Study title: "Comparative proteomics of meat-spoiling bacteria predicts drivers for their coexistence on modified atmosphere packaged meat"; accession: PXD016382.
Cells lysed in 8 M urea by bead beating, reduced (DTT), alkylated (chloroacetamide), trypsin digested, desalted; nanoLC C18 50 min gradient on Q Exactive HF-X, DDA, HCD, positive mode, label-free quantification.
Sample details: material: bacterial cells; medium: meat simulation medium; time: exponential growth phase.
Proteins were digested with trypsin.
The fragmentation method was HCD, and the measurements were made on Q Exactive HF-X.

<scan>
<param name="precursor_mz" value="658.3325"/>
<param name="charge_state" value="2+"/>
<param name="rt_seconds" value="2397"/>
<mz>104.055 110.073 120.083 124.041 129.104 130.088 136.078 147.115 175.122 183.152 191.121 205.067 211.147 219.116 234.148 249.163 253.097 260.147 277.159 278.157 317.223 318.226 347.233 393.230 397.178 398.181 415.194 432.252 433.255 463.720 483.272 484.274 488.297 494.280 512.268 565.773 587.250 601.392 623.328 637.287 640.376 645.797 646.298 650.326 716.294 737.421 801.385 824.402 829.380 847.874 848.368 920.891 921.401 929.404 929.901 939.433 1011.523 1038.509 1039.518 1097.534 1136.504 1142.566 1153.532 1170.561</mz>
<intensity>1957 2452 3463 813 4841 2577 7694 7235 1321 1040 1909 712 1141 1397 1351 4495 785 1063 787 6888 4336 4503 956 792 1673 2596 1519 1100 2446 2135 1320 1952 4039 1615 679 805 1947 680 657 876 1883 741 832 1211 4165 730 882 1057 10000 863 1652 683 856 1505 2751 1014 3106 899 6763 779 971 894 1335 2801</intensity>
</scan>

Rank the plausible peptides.
GM(+15.99)M(+15.99)NIQYVISK (99%)

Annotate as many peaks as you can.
[(136.078, "Imm-Y"), (147.115, "y1"), (129.104, "y1-H2O"), (130.088, "y1-NH3"), (104.055, "Imm-M"), (234.148, "y2"), (347.233, "y3"), (205.067, "b2")]
Probable second peptide in the scan: REEGDELPIMK, 2+, precursor 658.84. Ions: y2 278.157, y4 488.297, b5 587.250, b6 716.294, b7 829.380, b9 1039.518, b10 1170.561